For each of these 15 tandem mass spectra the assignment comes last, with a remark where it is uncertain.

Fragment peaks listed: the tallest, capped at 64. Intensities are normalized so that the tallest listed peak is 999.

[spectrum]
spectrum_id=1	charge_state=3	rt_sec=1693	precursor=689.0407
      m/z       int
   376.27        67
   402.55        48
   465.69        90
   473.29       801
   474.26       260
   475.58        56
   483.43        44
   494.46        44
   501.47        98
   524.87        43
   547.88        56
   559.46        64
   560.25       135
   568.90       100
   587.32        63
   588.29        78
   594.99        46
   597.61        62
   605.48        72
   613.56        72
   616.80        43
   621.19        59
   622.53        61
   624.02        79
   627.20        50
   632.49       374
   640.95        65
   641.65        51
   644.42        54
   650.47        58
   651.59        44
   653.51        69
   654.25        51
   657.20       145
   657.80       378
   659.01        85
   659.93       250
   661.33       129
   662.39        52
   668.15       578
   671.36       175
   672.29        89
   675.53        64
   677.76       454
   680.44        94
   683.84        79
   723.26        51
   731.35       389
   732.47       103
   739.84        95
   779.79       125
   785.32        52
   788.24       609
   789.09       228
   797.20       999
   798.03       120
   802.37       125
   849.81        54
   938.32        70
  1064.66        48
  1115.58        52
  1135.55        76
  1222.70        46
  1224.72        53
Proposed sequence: K[TMT6plex]TESFQNAQAGSNPK[TMT6plex]
Certainty: 0.95
Competing matches: nothing close
Elemental formula: C83[13C]8H147N23[15N]2O29; Monoisotopic mass: 2064.1006 Da; Protein's organism: Homo sapiens; Measured neutral mass: 2064.100 Da
Peak identities: 376.27 = y1, 465.69 = y7^2+, 473.29 = y2, 474.26 = y2 isotope, 501.47 = y8^2+, 560.25 = a3, 587.32 = y3, 588.29 = b3, 622.53 = y10^2+, 632.49 = b9^2+, 657.20 = b4-18 or y4-17, 668.15 = b10^2+, 731.35 = y5, 732.47 = y5 isotope, 739.84 = b12^2+ or y12^2+, 797.20 = b13^2+, 802.37 = y6, 1064.66 = b7, 1115.58 = y9, 1135.55 = b8

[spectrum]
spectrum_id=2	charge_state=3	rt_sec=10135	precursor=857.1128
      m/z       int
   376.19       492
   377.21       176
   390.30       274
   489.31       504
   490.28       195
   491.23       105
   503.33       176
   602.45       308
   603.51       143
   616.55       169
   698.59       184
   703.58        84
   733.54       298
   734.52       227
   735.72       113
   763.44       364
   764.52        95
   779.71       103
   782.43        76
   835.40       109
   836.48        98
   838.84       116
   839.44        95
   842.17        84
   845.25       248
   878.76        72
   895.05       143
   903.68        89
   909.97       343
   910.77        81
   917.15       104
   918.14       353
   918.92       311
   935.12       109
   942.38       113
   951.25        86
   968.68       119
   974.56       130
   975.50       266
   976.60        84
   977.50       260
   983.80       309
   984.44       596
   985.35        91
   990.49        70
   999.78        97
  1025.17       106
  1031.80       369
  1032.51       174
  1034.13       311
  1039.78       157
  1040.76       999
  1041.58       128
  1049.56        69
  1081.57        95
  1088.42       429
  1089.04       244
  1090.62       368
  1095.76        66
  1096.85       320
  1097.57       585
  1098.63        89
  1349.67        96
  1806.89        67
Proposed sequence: [TMT6plex]-VEVQQPMK[TMT6plex]MGM[Oxidation]TEDDK[TMT6plex]
Certainty: 0.30
Competing matches: other (0.70)
Measured neutral mass: 2568.317 Da
Peak identities: 376.19 = y1, 377.21 = y1 isotope, 918.14 = b12^2+, 983.80 = y6, 1040.76 = y7, 1041.58 = y7 isotope, 1097.57 = b15^2+

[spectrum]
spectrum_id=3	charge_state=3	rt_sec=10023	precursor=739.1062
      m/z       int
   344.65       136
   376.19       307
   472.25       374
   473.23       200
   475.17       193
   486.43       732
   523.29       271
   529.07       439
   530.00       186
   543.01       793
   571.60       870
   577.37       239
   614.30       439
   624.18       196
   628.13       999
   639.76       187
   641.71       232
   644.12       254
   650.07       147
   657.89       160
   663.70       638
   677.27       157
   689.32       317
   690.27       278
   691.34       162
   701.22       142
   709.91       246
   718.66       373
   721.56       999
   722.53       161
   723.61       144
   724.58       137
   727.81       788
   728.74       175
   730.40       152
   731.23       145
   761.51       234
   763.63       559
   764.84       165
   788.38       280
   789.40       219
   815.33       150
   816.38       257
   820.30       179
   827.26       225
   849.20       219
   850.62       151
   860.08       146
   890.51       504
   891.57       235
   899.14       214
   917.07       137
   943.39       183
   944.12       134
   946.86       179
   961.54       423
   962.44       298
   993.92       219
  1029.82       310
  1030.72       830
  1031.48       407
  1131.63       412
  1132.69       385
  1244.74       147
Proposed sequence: [TMT6plex]-TK[TMT6plex]PWIGLAEALGTLMR
Certainty: 0.99
Competing matches: nothing close
Elemental formula: C96[13C]8H173N23[15N]2O25S; Monoisotopic mass: 2214.2964 Da; Protein's organism: Homo sapiens; Measured neutral mass: 2214.297 Da
Peak identities: 486.43 = b4^2+, 543.01 = b5^2+, 571.60 = b6^2+, 577.37 = y5, 628.13 = b7^2+, 663.70 = b8^2+, 727.81 = b9^2+, 761.51 = y7, 763.63 = b10^2+, 820.30 = b11^2+, 890.51 = y8, 891.57 = y8 isotope, 899.14 = b13^2+, 961.54 = y9, 962.44 = y9 isotope, 1131.63 = y11, 1244.74 = y12

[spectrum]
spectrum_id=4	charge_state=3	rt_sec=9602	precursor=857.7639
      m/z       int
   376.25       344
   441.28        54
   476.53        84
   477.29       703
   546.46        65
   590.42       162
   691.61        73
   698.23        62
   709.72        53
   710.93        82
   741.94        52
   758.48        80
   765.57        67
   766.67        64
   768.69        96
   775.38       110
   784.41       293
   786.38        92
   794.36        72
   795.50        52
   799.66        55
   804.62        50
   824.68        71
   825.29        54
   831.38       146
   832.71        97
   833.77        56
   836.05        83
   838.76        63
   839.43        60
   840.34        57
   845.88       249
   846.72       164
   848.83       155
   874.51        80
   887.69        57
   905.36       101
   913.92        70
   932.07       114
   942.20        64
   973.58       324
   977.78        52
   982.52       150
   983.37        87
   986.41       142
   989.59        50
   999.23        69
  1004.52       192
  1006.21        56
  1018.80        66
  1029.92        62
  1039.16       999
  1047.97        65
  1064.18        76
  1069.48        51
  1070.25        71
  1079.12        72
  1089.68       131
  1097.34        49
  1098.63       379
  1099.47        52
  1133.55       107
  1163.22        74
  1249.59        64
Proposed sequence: VESVFETLVEDSAEEESTLTK[TMT6plex]
Certainty: 0.90
Competing matches: nothing close
Elemental formula: C108[13C]4H180N23[15N]O44; Monoisotopic mass: 2570.2690 Da; Protein's organism: Homo sapiens; Measured neutral mass: 2570.270 Da
Peak identities: 376.25 = y1, 477.29 = y2, 590.42 = y3, 710.93 = y11-18^2+, 768.69 = b14^2+, 784.41 = y12^2+, 832.71 = b15^2+, 905.36 = b8, 932.07 = b17-18^2+ or y15-18^2+, 982.52 = b18-18^2+, 986.41 = b9-18, 1004.52 = b9, 1039.16 = b19-18^2+, 1047.97 = b19^2+, 1079.12 = y17^2+, 1089.68 = b20-18^2+, 1098.63 = b20^2+, 1133.55 = b10

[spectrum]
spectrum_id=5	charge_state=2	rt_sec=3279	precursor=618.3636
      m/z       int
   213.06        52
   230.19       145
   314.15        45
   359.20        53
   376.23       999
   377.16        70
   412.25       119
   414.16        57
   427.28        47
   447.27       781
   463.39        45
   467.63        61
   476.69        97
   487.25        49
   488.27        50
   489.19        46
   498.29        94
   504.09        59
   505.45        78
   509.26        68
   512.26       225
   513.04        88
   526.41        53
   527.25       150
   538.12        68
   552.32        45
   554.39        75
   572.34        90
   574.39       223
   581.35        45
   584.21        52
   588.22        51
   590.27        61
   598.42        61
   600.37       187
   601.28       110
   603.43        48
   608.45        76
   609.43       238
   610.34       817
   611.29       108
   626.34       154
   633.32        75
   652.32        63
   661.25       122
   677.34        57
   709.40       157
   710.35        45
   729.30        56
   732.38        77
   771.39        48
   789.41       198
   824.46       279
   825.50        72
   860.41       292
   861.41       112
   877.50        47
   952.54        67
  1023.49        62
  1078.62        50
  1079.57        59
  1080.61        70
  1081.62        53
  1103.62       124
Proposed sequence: VLAQDVYAK[TMT6plex]
Certainty: 0.99
Competing matches: nothing close
Elemental formula: C54[13C]4H95N12[15N]O16; Monoisotopic mass: 1234.7124 Da; Protein's organism: Homo sapiens; Measured neutral mass: 1234.713 Da
Peak identities: 213.06 = b2, 359.20 = y1-17, 376.23 = y1, 377.16 = y1 isotope, 412.25 = b4, 447.27 = y2, 476.69 = y6^2+, 509.26 = b5-18, 512.26 = y7^2+, 527.25 = b5, 608.45 = b6-18, 609.43 = prec-18^2+, 610.34 = y3, 611.29 = y3 isotope, 626.34 = b6, 709.40 = y4, 710.35 = y4 isotope, 771.39 = b7-18, 789.41 = b7, 824.46 = y5, 825.50 = y5 isotope, 860.41 = b8, 861.41 = b8 isotope, 952.54 = y6, 1023.49 = y7

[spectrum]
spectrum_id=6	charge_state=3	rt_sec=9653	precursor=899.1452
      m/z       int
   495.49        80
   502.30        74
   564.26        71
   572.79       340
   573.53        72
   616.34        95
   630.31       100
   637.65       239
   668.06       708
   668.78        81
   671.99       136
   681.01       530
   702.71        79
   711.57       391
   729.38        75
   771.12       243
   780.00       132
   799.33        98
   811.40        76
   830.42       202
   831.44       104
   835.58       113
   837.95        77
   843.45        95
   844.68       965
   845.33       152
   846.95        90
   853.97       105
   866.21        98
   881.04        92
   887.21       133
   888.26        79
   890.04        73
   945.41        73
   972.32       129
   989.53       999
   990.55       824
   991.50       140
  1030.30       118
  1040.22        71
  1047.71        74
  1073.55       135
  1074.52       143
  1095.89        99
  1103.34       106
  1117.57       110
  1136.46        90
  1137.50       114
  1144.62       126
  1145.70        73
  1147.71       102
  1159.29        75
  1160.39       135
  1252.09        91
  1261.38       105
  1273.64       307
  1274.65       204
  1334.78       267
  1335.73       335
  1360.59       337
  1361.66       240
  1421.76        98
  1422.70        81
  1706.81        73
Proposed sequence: [TMT6plex]-SLAESLDQAESPTFPYLNTLLR isolated at M+1
Certainty: 0.99
Competing matches: nothing close
Elemental formula: C118[13C]4H193N28[15N]O39; Monoisotopic mass: 2693.4115 Da; Protein's organism: Homo sapiens; Measured neutral mass: 2694.414 Da (M+1 peak)
Peak identities: 495.49 = y8^2+, 502.30 = y4, 572.79 = b9^2+, 616.34 = y5, 630.31 = b4, 668.06 = y11^2+, 671.99 = b11-18^2+, 681.01 = b11^2+, 711.57 = y12^2+, 771.12 = b13-18^2+, 780.00 = b13^2+, 811.40 = y14^2+, 830.42 = b6, 831.44 = b6 isotope, 844.68 = b14-18^2+, 945.41 = b7, 989.53 = y8, 1040.22 = b17^2+, 1073.55 = b8, 1144.62 = b9, 1145.70 = b9 isotope, 1147.71 = b19^2+, 1273.64 = b10, 1274.65 = b10 isotope, 1334.78 = y11, 1360.59 = b11, 1361.66 = b11 isotope, 1421.76 = y12, 1422.70 = y12 isotope

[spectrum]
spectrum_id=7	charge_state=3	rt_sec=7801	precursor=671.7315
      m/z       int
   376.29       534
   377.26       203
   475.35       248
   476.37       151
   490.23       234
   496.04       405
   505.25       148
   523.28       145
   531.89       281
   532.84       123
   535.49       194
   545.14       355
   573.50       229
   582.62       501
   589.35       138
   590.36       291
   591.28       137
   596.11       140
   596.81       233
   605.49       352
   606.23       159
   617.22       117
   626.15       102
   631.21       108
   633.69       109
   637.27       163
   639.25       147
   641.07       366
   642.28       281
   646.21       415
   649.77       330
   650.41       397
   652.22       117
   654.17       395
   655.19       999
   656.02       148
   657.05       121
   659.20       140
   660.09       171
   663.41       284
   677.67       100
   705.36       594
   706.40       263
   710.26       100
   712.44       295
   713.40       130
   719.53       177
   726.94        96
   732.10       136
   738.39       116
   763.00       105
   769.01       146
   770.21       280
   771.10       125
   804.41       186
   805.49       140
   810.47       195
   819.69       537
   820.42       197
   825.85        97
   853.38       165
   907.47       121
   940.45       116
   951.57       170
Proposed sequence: SIFK[TMT6plex]PFIFVDDVK[TMT6plex]
Certainty: 0.99
Competing matches: nothing close
Elemental formula: C93[13C]8H155N17[15N]2O23; Monoisotopic mass: 2012.1752 Da; Protein's organism: Homo sapiens; Measured neutral mass: 2012.173 Da
Peak identities: 376.29 = y1, 475.35 = y2, 531.89 = b7^2+, 590.36 = y3, 591.28 = y3 isotope, 605.49 = b8^2+, 655.19 = y9^2+ or b9^2+, 705.36 = y4, 706.40 = y4 isotope, 712.44 = b10^2+, 770.21 = b11^2+, 804.41 = y5, 819.69 = b12^2+, 951.57 = y6

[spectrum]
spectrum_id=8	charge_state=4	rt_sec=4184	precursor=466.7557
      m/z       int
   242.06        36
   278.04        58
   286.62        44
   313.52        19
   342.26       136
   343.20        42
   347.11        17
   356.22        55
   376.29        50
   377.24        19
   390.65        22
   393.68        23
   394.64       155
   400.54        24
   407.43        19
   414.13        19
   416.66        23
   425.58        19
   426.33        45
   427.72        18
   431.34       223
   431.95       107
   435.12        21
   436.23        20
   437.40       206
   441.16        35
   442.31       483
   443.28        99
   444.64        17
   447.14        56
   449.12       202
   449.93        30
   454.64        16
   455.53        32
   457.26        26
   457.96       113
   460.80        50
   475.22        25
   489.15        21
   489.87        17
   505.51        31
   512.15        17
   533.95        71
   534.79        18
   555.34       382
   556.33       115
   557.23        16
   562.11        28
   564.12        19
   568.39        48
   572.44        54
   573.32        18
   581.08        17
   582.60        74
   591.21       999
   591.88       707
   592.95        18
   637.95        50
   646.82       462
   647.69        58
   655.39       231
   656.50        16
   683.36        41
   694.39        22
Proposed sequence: [TMT6plex]-IVLQN[Deamidated]GAHEVFNHR
Certainty: 0.70
Competing matches: other (0.30)
Measured neutral mass: 1862.994 Da
Peak identities: 342.26 = b4^2+, 394.64 = y10^3+, 426.33 = y3, 437.40 = y11^3+, 442.31 = b2, 443.28 = b2 isotope, 533.95 = y9^2+, 555.34 = b3, 556.33 = b3 isotope, 591.21 = y10^2+, 646.82 = b10^2+, 683.36 = b4

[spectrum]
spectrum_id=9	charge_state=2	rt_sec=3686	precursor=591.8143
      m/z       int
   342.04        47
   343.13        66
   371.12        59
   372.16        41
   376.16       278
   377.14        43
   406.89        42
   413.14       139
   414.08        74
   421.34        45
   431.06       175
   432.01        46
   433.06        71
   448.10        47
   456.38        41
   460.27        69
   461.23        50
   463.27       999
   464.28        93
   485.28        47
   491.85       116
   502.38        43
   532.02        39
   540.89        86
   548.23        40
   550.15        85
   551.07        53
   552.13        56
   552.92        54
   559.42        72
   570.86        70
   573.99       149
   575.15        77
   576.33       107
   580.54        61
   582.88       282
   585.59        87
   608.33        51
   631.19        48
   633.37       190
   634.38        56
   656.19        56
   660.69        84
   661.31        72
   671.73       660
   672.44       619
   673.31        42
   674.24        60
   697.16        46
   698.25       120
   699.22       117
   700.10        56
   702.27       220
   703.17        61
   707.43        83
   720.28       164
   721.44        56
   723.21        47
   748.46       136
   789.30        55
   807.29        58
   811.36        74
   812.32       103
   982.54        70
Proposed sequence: EASFDGISK[TMT6plex]
Certainty: 0.99
Competing matches: nothing close
Elemental formula: C49[13C]4H84N11[15N]O18; Monoisotopic mass: 1181.6131 Da; Protein's organism: Homo sapiens; Measured neutral mass: 1181.614 Da
Peak identities: 376.16 = y1, 377.14 = y1 isotope, 463.27 = y2, 464.28 = y2 isotope, 491.85 = y7^2+, 550.15 = b5, 559.42 = y3-17, 576.33 = y3, 582.88 = prec-18^2+, 633.37 = y4, 634.38 = y4 isotope, 702.27 = b7-18, 703.17 = b7-18 isotope, 720.28 = b7, 721.44 = b7 isotope, 748.46 = y5, 789.30 = b8-18, 807.29 = b8, 982.54 = y7

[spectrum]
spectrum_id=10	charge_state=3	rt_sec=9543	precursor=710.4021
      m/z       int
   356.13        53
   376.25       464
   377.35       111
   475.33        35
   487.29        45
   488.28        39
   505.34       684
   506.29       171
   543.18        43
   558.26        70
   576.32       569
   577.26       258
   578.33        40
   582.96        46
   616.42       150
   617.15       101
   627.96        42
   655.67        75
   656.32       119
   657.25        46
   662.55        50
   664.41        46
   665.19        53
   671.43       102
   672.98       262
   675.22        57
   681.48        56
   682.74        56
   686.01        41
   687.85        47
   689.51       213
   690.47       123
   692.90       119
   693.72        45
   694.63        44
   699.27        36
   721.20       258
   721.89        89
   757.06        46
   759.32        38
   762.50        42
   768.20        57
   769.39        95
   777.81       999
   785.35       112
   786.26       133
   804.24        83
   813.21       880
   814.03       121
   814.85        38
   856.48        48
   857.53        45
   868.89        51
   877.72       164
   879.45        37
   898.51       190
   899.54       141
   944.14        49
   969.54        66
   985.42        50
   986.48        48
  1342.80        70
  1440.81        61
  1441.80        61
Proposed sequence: LELSDNIISGGLEVLAEK[TMT6plex]
Certainty: 0.99
Competing matches: nothing close
Elemental formula: C91[13C]4H162N21[15N]O32; Monoisotopic mass: 2128.1830 Da; Protein's organism: Homo sapiens; Measured neutral mass: 2128.184 Da
Peak identities: 356.13 = b3, 376.25 = y1, 377.35 = y1 isotope, 487.29 = y2-18, 505.34 = y2, 506.29 = y2 isotope, 558.26 = b5, 576.32 = y3, 577.26 = y3 isotope, 616.42 = y10^2+, 671.43 = b13^2+ or y4-18, 672.98 = y11^2+, 689.51 = y4, 690.47 = y4 isotope, 721.20 = b14^2+ or y12-17^2+, 777.81 = b15^2+, 785.35 = b7, 786.26 = y13^2+, 813.21 = b16^2+, 877.72 = b17^2+, 898.51 = b8, 944.14 = y16^2+, 985.42 = b9

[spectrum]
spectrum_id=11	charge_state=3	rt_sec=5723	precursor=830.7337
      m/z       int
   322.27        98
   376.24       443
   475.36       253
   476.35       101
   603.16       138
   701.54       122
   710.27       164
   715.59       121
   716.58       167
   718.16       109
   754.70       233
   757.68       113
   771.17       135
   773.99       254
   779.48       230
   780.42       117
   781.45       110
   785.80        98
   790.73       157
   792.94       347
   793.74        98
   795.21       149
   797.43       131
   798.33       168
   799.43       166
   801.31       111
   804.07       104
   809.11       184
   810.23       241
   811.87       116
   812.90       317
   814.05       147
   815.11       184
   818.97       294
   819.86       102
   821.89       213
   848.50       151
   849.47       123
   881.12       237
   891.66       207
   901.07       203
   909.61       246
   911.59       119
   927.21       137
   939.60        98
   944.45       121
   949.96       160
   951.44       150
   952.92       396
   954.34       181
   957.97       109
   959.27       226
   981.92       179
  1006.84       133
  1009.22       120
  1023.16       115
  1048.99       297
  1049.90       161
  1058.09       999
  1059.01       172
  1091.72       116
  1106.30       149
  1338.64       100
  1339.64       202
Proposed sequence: DLNSQADSLM[Oxidation]TSSAFDTSQVK[TMT6plex]
Certainty: 0.80
Competing matches: other (0.20)
Measured neutral mass: 2489.179 Da
Peak identities: 376.24 = y1, 475.36 = y2, 476.35 = y2 isotope, 773.99 = y12^2+, 792.94 = b15^2+, 901.07 = b17^2+, 944.45 = b9 or b18^2+, 1058.09 = b20^2+

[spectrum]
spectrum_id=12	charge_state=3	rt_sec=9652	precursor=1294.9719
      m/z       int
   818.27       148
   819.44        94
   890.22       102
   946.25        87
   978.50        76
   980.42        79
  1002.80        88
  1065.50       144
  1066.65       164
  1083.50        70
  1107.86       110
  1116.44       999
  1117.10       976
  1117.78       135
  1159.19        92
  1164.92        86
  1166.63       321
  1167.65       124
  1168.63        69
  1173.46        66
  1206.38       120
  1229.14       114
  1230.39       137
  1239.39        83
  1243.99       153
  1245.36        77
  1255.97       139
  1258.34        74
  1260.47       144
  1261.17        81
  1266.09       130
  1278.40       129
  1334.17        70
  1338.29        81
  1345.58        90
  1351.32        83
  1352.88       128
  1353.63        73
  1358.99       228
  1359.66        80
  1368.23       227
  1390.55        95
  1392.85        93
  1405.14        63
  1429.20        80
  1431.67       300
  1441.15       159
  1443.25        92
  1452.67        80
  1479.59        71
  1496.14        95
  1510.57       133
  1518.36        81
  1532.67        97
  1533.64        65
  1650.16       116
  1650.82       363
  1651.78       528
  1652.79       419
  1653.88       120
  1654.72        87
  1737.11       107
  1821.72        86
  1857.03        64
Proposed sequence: [TMT6plex]-GEASEDLC[Carbamidomethyl]EMALDPELLLLRDDGEEEFAGAK[TMT6plex] isolated at M+2
Certainty: 0.85
Competing matches: other (0.15)
Elemental formula: C160[13C]8H268N38[15N]2O60S2; Monoisotopic mass: 3879.8800 Da; Protein's organism: Homo sapiens; Measured neutral mass: 3881.894 Da (M+2 peak)
Peak identities: 818.27 = b6, 819.44 = b6 isotope, 890.22 = y14^2+, 980.42 = y7, 1116.44 = y18^2+, 1166.63 = y9, 1167.65 = y9 isotope, 1173.46 = y19^2+, 1230.39 = y20^2+, 1266.09 = y21^2+, 1532.67 = y25^2+, 1650.82 = b13

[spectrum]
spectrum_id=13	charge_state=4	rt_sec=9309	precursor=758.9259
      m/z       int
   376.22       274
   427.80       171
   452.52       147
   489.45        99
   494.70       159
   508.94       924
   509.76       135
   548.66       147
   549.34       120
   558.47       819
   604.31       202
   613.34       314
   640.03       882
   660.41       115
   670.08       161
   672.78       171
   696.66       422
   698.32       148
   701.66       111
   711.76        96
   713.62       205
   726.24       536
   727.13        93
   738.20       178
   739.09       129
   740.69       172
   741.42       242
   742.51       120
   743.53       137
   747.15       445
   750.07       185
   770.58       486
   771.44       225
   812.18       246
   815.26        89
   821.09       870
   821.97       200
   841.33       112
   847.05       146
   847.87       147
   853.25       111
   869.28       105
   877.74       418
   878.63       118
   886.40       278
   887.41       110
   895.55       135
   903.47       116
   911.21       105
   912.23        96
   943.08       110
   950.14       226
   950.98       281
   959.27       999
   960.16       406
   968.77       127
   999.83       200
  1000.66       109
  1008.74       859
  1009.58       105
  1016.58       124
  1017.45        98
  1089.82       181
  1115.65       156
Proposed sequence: [TMT6plex]-AVLM[Oxidation]ENIVYLTNSLELEHIEVK[TMT6plex] isolated at M+1
Certainty: 0.99
Competing matches: nothing close
Elemental formula: C131[13C]8H229N29[15N]2O41S; Monoisotopic mass: 3030.6717 Da; Protein's organism: Homo sapiens; Measured neutral mass: 3031.674 Da (M+1 peak)
Peak identities: 376.22 = y1, 604.31 = y3, 613.34 = y8^2+, 640.03 = y14^3+ or b9^2+, 660.41 = b4, 670.08 = y9^2+, 713.62 = y10^2+, 747.15 = b11^2+, 770.58 = y11^2+, 821.09 = y12^2+, 877.74 = y13^2+, 903.47 = b6, 959.27 = y14^2+, 968.77 = b15^2+, 1008.74 = y15^2+, 1016.58 = b7, 1017.45 = b7 isotope, 1089.82 = b17^2+, 1115.65 = b8

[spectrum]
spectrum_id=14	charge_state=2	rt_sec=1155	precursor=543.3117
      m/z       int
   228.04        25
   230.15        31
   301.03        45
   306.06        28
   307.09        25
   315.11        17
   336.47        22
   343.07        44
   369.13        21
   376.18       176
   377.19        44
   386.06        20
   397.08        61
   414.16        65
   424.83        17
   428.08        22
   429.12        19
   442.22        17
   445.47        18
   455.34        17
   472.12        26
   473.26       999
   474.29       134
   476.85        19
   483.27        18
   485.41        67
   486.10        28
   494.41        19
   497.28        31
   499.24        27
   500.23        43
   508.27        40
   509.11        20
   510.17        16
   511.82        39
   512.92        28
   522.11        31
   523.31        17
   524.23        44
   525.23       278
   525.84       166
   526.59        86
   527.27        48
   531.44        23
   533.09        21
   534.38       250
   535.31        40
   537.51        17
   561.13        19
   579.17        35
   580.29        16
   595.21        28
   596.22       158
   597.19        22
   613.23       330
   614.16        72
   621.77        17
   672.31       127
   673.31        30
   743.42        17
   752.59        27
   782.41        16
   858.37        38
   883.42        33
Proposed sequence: LNDAQAPK[TMT6plex]
Certainty: 0.95
Competing matches: nothing close
Elemental formula: C44[13C]4H81N12[15N]O15; Monoisotopic mass: 1084.6080 Da; Protein's organism: Staphylococcus aureus; Measured neutral mass: 1084.609 Da
Peak identities: 228.04 = b2, 343.07 = b3, 376.18 = y1, 377.19 = y1 isotope, 397.08 = b4-17, 414.16 = b4, 473.26 = y2, 474.29 = y2 isotope, 524.23 = b5-18, 525.23 = b5-17, 527.27 = y3-17, 534.38 = prec-18^2+, 595.21 = b6-18, 596.22 = b6-17, 597.19 = b6-17 isotope, 613.23 = b6, 614.16 = b6 isotope, 672.31 = y4, 673.31 = y4 isotope, 858.37 = y6

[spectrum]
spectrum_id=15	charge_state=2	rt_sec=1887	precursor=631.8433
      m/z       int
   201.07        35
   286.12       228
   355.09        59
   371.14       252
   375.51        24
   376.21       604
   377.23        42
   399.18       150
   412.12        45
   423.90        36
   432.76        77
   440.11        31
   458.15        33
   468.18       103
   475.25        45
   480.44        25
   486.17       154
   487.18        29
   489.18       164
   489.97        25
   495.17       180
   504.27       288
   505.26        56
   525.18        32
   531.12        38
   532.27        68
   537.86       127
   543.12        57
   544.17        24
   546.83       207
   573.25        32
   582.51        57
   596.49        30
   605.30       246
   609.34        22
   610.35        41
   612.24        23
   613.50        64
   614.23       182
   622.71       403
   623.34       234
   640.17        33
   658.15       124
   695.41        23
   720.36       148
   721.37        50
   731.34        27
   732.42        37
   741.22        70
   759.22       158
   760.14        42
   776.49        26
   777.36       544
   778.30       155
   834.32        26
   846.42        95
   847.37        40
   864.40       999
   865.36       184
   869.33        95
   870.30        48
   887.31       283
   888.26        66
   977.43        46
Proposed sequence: VADISGDTQK[TMT6plex]
Certainty: 0.99
Competing matches: nothing close
Elemental formula: C50[13C]4H92N13[15N]O20; Monoisotopic mass: 1261.6717 Da; Protein's organism: Homo sapiens; Measured neutral mass: 1261.672 Da
Peak identities: 286.12 = b3, 371.14 = a4, 376.21 = y1, 377.23 = y1 isotope, 399.18 = b4, 432.76 = y6^2+, 458.15 = a5, 468.18 = b5-18, 486.17 = b5, 489.18 = y7^2+, 504.27 = y2, 505.26 = y2 isotope, 525.18 = b6-18, 537.86 = y8-18^2+, 543.12 = b6, 544.17 = b6 isotope, 546.83 = y8^2+, 605.30 = y3, 622.71 = prec-18^2+, 640.17 = b7-18, 658.15 = b7, 720.36 = y4, 721.37 = y4 isotope, 731.34 = a8, 741.22 = b8-18, 759.22 = b8, 760.14 = b8 isotope, 777.36 = y5, 778.30 = y5 isotope, 846.42 = y6-18, 864.40 = y6, 865.36 = y6 isotope, 869.33 = b9-18, 887.31 = b9, 888.26 = b9 isotope, 977.43 = y7

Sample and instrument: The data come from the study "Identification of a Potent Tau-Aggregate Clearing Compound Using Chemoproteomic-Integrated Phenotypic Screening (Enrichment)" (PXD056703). The origin of the sample is Homo sapiens. The sample: strain: SH-SY5Y; material: cell lysate; extract: streptavidin enrichment of probe-labelled proteins. For digestion, trypsin was used. Peptides were fragmented with CID and the spectra were recorded on Orbitrap Fusion Lumos. MS2 resolution: low (0.5 m/z tolerance).